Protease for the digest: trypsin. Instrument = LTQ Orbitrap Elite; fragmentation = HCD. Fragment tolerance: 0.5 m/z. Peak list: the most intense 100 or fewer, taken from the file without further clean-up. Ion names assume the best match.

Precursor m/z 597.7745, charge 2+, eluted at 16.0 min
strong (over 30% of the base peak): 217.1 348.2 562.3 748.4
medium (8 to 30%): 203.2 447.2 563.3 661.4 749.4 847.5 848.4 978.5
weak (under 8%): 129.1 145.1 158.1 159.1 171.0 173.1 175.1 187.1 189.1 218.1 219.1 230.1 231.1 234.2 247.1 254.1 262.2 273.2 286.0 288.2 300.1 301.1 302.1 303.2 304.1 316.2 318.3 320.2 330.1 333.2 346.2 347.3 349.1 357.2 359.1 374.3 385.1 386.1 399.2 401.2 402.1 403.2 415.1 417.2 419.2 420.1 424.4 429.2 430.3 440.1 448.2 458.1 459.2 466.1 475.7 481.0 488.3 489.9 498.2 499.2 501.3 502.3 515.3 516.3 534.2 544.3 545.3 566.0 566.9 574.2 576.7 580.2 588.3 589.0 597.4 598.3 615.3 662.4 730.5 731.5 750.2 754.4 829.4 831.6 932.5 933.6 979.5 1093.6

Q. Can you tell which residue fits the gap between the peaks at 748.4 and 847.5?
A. The peaks are 99.1 apart, matching valine (V) with residue mass 99.1.

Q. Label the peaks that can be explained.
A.
m/z 175.1: y1
m/z 333.2: y3
m/z 562.3: y5
m/z 661.4: y6
m/z 748.4: y7
m/z 847.5: y8
m/z 978.5: y9
m/z 217.1: b2
m/z 348.2: b3
m/z 534.2: b5
m/z 544.3: y5-H2O
m/z 330.1: b3-H2O
m/z 516.3: b5-H2O
m/z 189.1: a2
m/z 320.2: a3
m/z 419.2: a4
m/z 447.2: b4 or y4
m/z 589.0: prec-H2O^2
m/z 563.3: y5 isotope
m/z 662.4: y6 isotope
m/z 749.4: y7 isotope
m/z 848.4: y8 isotope
m/z 979.5: y9 isotope

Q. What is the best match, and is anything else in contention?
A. TDMVSVDNASR (secure)

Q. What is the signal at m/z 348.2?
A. The peak at m/z 348.2 belongs to b3, i.e. the first 3 residues (TDM), charge 1+.

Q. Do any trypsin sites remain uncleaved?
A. No missed sites.

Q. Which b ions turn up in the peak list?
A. b2, b3 and b5.

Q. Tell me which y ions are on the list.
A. y1, y3, y5, y6, y7, y8 and y9.